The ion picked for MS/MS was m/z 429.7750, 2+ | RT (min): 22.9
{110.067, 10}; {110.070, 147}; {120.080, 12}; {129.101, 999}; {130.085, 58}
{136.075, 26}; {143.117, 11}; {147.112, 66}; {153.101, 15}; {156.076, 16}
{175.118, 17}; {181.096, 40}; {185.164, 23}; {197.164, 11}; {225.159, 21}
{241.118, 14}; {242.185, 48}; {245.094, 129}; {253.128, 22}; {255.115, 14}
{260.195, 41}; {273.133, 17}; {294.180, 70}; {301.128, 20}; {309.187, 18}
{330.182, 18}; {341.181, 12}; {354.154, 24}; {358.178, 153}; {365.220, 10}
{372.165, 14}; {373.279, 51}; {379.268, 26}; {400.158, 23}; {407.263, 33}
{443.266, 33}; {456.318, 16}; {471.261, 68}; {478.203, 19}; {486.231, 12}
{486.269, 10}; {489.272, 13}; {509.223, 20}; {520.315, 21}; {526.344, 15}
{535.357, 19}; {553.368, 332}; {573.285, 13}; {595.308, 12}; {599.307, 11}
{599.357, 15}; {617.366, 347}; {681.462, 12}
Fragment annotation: {"147.112": "y1", "260.195": "y2", "373.279": "y3", "520.315": "y4", "617.366": "y5", "309.187": "y5(2+)", "242.185": "b2", "486.269": "b4", "599.357": "b5", "129.101": "y1-18", "130.085": "y1-17", "456.318": "y4-64", "553.368": "y5-64", "681.462": "y6-64", "225.159": "b2-17", "535.357": "b5-64", "358.178": "int(PM[+15.9949]I)", "471.261": "int(PM[+15.9949]IL)"}
Shortlist:
1. LKPM[+15.9949]ILK, probability 99%
PTMs: oxidation on M4; Chemical formula: C40H75N9O9S; Calculated mass: 857.5408 Da; Mass error: -6.3 ppm; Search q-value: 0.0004; Species: Flavobacterium johnsoniae; Order not fixed by the main ion series: L1-K2

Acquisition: Sample origin: Flavobacterium johnsoniae UW101. The peptides come from proteins digested with trypsin. The instrument used was Orbitrap Fusion Lumos.